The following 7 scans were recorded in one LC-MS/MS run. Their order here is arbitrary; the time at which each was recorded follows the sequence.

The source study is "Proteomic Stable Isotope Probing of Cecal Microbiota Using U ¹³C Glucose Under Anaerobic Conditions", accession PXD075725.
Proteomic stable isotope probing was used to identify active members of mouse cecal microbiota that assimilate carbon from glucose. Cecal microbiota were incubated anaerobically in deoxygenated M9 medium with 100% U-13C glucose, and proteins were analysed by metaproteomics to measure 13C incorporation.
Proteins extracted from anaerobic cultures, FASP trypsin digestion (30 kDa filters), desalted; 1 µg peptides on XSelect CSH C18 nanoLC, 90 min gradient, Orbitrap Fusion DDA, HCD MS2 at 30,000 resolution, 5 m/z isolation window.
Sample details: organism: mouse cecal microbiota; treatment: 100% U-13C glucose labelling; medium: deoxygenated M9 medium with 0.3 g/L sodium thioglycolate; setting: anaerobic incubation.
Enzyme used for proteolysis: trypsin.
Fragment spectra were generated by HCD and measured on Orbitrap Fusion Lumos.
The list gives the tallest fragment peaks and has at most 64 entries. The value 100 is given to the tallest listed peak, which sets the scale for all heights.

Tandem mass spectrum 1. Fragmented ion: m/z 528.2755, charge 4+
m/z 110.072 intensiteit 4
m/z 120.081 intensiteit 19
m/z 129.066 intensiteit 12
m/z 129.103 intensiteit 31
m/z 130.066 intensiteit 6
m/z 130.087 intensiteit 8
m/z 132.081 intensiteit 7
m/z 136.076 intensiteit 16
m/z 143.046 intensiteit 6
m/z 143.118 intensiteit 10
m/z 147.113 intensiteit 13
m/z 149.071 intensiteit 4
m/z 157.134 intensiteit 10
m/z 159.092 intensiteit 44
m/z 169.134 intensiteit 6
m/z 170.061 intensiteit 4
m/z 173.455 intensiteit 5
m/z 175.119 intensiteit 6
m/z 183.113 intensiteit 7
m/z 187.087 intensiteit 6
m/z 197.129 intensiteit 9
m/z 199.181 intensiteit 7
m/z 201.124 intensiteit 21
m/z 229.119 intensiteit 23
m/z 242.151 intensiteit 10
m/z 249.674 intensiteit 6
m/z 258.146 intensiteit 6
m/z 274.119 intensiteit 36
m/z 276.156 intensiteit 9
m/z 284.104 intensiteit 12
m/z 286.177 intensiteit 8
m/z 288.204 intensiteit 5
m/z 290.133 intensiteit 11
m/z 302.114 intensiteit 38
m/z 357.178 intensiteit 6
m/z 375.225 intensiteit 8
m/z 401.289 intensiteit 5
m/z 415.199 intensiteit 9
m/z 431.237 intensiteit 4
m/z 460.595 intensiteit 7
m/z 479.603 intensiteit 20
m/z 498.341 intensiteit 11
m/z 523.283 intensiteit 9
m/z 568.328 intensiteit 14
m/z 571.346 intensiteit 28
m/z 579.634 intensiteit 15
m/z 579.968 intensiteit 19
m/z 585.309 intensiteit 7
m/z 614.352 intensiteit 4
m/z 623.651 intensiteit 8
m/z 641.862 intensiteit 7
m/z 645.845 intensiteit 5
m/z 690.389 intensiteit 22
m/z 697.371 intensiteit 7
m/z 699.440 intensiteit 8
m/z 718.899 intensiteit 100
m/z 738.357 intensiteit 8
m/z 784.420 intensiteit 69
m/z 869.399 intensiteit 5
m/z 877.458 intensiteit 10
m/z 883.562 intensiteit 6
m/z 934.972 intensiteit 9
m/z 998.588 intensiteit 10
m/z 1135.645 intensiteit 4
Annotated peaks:
mz,ion
147.113,y1+
276.156,y2+
375.225,y3+
571.346,y5+
286.177,y5++
699.440,y6+
883.562,y8+
998.588,y9+
1135.645,y10+
568.328,y10++
641.862,y11++
690.389,y12++
460.595,y12+++
718.899,y13++
479.603,y13+++
784.420,y14++
523.283,y14+++
877.458,y15++
585.309,y15+++
934.972,y16++
623.651,y16+++
129.066,b2+
242.151,b3+
357.178,b4+
129.103,y1-H2O+
130.087,y1-NH3+
258.146,y2-H2O+
169.134,internal-PV-CO
197.129,internal-PV
201.124,internal-LD-CO
229.119,internal-LD
274.119,internal-DW-CO
302.114,internal-DW
415.199,internal-LDW
110.072,imm. H
120.081,imm. F
159.092,imm. W
Candidate peptides: {"GALDWMGPFHDAIKPVVEK": "99%"}
RT: 68.4 min

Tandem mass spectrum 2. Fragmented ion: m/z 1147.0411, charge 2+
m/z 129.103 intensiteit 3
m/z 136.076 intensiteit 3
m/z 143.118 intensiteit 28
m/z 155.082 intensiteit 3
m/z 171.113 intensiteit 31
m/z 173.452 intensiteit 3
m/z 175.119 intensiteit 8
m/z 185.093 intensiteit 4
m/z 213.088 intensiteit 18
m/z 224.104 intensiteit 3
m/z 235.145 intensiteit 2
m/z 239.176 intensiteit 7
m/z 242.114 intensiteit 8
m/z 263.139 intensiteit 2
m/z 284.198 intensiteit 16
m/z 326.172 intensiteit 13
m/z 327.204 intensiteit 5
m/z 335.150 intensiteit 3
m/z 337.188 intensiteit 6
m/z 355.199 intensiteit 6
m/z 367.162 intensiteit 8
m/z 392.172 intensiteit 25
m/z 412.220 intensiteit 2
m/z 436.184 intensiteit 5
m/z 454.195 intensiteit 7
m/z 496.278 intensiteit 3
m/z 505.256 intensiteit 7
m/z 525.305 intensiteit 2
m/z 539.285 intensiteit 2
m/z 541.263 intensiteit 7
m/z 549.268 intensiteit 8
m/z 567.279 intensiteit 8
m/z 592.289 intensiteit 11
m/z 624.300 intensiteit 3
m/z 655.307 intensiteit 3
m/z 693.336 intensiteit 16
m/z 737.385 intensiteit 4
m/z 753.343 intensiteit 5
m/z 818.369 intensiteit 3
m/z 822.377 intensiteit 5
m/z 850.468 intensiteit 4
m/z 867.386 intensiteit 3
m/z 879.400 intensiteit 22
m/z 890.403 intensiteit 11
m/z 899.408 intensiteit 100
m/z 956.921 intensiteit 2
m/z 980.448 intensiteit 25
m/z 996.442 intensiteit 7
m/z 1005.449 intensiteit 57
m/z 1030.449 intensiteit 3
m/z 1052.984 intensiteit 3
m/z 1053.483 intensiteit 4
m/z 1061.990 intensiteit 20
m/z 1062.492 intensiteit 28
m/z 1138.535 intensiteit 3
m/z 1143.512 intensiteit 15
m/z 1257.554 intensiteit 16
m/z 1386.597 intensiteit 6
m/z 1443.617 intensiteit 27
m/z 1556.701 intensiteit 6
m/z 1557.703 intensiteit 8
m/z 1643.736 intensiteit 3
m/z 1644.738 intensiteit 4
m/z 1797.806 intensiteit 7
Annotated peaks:
mz,ion
175.119,y1+
335.150,y2+
392.172,y3+
505.256,y4+
592.289,y5+
693.336,y6+
822.377,y7+
879.400,y8+
980.448,y9+
1143.512,y10+
1257.554,y11+
1386.597,y12+
1443.617,y13+
1556.701,y14+
1643.736,y15+
1797.806,y17+
899.408,y17++
956.921,y18++
1005.449,y19++
1061.990,y20++
171.113,b2+
284.198,b3+
496.278,b5+
737.385,b8+
850.468,b9+
890.403,y17-H2O++
996.442,y19-H2O++
1052.984,y20-H2O++
1053.483,y20-NH3++
143.118,a2+
1138.535,p-NH3++
155.082,internal-PG
185.093,internal-PD-CO
213.088,internal-PD
224.104,internal-PGS-H2O
242.114,internal-PGS
326.172,internal-LPD
355.199,internal-PGSL
367.162,internal-PDPG
412.220,internal-PGSLG
436.184,internal-NYTG
454.195,internal-PDPGS
541.263,internal-PGSLGE
567.279,internal-PDPGSL
136.076,imm. Y
1062.492,y20++ iso1
1557.703,y14+ iso1
1644.738,y15+ iso1
Candidate peptides: {"AVLPDPGSLGENYTGETSIGC[Carbamidomethyl]R": "99%"}
RT: 56.2 min

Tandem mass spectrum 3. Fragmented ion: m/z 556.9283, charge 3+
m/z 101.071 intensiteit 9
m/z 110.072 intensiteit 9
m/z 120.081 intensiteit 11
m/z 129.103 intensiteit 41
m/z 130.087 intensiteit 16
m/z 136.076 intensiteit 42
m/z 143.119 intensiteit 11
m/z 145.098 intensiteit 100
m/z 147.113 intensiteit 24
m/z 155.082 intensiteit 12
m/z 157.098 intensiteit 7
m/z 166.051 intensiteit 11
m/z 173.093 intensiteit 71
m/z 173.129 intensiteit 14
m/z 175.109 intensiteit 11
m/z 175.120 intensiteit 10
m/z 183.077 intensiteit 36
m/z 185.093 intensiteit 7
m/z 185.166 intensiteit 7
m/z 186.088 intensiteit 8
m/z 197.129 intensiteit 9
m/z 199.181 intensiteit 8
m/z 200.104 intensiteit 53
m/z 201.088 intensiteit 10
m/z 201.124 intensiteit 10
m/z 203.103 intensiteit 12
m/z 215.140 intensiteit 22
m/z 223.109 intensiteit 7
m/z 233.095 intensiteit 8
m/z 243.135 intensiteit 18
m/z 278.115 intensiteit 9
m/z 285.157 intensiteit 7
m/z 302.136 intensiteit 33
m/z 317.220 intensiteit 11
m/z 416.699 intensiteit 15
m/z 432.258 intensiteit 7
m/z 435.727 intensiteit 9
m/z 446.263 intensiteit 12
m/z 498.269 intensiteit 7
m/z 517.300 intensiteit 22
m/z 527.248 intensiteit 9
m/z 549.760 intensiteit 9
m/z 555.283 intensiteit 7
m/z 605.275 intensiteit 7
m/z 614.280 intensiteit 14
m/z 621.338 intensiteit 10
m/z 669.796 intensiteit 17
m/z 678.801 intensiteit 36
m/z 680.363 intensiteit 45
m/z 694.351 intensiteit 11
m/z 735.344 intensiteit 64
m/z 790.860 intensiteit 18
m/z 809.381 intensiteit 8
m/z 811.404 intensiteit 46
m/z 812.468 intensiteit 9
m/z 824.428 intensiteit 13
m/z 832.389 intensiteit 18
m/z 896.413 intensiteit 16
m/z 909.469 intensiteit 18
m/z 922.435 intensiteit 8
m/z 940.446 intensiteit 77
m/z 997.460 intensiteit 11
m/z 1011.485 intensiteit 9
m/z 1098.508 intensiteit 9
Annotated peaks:
mz,ion
147.113,y1+
432.258,y3+
694.351,y5+
809.381,y6+
896.413,y7+
997.460,y8+
1098.508,y9+
549.760,y9++
614.280,y10++
678.801,y11++
735.344,y12++
200.104,b2+
129.103,y1-H2O+
130.087,y1-NH3+
605.275,y10-H2O++
669.796,y11-H2O++
790.860,y13-NH3++
183.077,b2-NH3+
101.071,imm. Q
120.081,imm. F
Candidate peptides: {"AQIEETTSDFDREK": "99%"}
Apparently also in the isolation window: TAEMYAEAVK, charge 2, m/z 556.77; its peaks: b2+ 173.093, b3+ 302.136, y3+ 317.220, y4+ 446.263, y5+ 517.300, y6+ 680.363, y7+ 811.404, y8+ 940.446, y9+ 1011.485
RT: 18.4 min

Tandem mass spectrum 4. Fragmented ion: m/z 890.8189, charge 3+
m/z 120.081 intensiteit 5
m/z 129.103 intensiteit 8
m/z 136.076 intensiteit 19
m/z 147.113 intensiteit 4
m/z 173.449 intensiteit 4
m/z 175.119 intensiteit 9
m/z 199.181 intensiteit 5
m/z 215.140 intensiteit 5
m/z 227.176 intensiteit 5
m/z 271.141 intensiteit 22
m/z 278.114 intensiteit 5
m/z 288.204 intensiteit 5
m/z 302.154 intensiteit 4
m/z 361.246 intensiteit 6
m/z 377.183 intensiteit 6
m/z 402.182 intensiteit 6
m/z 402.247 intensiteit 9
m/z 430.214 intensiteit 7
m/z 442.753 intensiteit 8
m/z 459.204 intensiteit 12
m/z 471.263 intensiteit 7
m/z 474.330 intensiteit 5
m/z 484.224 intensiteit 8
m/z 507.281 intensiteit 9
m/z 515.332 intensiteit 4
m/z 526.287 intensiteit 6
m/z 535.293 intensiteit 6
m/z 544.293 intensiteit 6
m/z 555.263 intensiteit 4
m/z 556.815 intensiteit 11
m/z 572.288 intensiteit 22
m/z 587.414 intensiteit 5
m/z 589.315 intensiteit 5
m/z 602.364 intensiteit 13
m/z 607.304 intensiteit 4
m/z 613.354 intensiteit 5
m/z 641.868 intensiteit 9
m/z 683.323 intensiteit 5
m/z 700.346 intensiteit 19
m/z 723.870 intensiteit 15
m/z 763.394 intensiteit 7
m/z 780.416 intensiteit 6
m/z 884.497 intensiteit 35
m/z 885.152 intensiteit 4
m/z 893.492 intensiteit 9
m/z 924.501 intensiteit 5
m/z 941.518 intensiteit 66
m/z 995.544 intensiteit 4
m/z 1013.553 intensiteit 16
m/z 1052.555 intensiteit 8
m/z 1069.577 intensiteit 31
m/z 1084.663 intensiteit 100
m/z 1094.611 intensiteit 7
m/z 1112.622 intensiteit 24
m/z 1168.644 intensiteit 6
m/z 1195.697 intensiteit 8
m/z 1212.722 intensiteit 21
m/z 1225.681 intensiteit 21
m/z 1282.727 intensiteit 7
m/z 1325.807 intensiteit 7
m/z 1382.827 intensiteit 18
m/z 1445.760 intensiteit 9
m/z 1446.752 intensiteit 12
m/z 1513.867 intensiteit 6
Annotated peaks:
mz,ion
175.119,y1+
288.204,y2+
402.247,y3+
515.332,y4+
602.364,y5+
884.497,y8+
442.753,y8++
941.518,y9+
471.263,y9++
1069.577,y10+
535.293,y10++
1168.644,y11+
1445.760,y14+
1013.553,b9+
507.281,b9++
1112.622,b10+
556.815,b10++
613.354,b11++
1282.727,b12+
641.868,b12++
1052.555,y10-NH3+
526.287,y10-H2O++
924.501,b8-H2O+
995.544,b9-H2O+
1094.611,b10-H2O+
215.140,a2+
885.152,p-NH3+++
199.181,internal-IL-CO
227.176,internal-IL
278.114,internal-GYG
377.183,internal-GYGV
136.076,imm. Y
1446.752,y14+ iso1
Candidate peptides: {"EILKDETIAVIGYGVQGPGQSLNLR": "99%"}
RT: 71.2 min

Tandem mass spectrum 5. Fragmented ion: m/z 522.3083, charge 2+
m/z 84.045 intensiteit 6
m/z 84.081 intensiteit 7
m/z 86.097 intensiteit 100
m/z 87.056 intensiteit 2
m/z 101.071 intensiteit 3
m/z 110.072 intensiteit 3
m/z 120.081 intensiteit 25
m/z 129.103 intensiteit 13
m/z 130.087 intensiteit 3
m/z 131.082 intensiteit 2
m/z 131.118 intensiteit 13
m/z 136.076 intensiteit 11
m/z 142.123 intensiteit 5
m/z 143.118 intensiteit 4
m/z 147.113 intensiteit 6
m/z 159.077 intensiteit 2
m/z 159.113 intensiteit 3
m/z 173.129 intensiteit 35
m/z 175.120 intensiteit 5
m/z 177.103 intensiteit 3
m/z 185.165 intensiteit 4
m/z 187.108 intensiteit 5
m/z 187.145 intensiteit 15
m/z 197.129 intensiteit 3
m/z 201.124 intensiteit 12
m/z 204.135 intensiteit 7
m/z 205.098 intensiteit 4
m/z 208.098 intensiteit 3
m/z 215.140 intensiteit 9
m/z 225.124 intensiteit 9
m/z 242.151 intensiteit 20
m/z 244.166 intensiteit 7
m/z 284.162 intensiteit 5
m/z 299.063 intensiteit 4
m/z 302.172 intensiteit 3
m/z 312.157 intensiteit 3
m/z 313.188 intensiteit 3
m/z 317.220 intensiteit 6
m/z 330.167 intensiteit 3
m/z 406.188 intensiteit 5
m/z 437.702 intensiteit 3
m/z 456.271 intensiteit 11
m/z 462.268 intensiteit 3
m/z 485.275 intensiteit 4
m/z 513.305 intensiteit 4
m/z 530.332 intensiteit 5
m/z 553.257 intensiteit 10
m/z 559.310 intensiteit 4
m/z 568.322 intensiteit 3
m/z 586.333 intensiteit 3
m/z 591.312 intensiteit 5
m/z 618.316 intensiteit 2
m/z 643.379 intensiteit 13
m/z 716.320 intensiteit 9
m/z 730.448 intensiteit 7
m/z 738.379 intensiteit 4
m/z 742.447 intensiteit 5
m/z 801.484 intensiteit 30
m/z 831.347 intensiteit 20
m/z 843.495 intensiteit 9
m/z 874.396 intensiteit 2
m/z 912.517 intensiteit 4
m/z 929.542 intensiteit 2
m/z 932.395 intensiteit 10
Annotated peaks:
mz,ion
147.113,y1+
244.166,y2+
643.379,y6+
742.447,y7+
843.495,y8+
201.124,b2+
302.172,b3+
559.310,b6+
129.103,y1-H2O+
130.087,y1-NH3+
313.188,y6-H2O++
284.162,b3-H2O+
173.129,a2+
513.305,p-H2O++
84.045,imm. Q-NH3
84.081,imm. K-NH3
86.097,imm. L/I
101.071,imm. Q
Candidate peptides: {"SLTVSAQLPK": "99%"}
Apparently also in the isolation window: ITDYFAC[Carbamidomethyl]R, charge 2, m/z 523.24; its peaks: y1+ 175.120, b2+ 215.140, b3+ 330.167, y3+ 406.188, y4+ 553.257, y5+ 716.320, y6+ 831.347, y7+ 932.395
RT: 28.6 min

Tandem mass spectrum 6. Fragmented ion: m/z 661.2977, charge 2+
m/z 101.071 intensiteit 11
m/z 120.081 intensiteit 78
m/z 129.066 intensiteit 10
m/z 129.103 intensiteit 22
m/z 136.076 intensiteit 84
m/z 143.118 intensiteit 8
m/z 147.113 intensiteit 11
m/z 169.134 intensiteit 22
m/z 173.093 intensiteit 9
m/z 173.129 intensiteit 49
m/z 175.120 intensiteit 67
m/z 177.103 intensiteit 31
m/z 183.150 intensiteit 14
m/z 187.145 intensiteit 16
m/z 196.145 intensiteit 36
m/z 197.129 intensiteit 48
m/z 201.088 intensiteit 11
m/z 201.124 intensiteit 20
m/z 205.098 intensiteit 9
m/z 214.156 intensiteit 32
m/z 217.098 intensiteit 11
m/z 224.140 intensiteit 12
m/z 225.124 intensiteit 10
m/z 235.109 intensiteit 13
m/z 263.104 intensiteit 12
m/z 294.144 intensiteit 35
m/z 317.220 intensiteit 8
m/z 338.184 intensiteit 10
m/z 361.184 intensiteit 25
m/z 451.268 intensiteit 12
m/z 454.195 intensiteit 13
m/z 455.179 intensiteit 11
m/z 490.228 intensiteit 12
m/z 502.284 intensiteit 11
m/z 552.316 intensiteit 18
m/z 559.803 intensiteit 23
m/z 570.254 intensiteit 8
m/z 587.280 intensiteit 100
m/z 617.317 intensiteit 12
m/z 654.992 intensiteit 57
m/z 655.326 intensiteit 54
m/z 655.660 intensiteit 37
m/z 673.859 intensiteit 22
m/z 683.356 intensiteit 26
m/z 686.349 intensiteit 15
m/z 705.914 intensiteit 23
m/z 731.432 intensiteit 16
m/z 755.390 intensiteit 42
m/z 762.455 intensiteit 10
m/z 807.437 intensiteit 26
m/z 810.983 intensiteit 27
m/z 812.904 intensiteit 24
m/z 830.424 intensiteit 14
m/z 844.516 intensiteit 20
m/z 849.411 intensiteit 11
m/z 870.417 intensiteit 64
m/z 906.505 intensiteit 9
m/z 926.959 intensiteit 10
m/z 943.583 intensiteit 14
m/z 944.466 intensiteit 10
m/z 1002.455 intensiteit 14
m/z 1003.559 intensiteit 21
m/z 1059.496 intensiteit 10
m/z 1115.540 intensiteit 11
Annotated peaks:
mz,ion
175.120,y1+
338.184,y2+
451.268,y3+
552.316,y4+
683.356,y5+
830.424,y6+
944.466,y7+
1059.496,y8+
263.104,b2+
235.109,a2+
120.081,imm. F
136.076,imm. Y
Candidate peptides: {"FDDNFMTLYR": "99%"}
Apparently also in the isolation window: QLDDYIDRLYVPEADR, charge 3, m/z 660.99; its peaks: y3+ 361.184, y4+ 490.228, y5+ 587.280, y6+ 686.349, y7+ 849.411
RT: 61.7 min

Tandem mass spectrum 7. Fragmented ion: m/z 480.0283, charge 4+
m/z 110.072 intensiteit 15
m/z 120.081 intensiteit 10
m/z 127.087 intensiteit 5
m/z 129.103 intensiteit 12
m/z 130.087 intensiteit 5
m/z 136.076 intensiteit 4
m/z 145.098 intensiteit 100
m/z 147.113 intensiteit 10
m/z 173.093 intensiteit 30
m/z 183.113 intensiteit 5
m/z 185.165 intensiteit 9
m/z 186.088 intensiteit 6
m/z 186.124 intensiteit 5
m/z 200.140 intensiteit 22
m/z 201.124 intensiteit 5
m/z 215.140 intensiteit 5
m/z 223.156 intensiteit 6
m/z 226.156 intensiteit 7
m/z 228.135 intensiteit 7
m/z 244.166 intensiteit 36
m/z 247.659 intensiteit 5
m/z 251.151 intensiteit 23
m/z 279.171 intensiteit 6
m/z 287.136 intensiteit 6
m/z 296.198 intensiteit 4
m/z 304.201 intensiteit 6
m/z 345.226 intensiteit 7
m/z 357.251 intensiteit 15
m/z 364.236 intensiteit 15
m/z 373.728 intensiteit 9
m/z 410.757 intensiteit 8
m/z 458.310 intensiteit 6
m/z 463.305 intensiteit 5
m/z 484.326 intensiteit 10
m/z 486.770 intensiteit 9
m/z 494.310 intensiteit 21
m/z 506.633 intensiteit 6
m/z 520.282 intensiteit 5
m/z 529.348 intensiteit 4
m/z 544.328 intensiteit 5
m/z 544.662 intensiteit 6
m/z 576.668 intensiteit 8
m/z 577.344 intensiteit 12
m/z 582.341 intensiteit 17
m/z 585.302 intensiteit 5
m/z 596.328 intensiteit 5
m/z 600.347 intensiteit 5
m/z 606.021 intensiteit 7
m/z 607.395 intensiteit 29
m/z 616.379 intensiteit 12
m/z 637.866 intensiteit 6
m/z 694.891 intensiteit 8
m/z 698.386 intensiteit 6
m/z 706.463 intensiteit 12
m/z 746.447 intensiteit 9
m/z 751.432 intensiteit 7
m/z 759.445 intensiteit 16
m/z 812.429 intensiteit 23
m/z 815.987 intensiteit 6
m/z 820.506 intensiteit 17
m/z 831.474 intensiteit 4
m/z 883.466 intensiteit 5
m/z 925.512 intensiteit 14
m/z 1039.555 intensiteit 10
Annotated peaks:
mz,ion
147.113,y1+
244.166,y2+
357.251,y3+
494.310,y4+
247.659,y4++
607.395,y5+
304.201,y5++
706.463,y6+
820.506,y7+
410.757,y7++
759.445,y13++
506.633,y13+++
815.987,y14++
544.328,y14+++
582.341,y15+++
606.021,y16+++
173.093,b2+
287.136,b3+
129.103,y1-H2O+
130.087,y1-NH3+
226.156,y2-H2O+
345.226,y6-NH3++
145.098,a2+
186.088,internal-AN
200.140,internal-NL-CO
223.156,internal-IH-CO
228.135,internal-NL
251.151,internal-IH
364.236,internal-IHL
463.305,internal-VIHL
110.072,imm. H
544.662,y14+++ iso1
Candidate peptides: {"TANLLREEGLNVIHLPK": "99%"}
RT: 52.5 min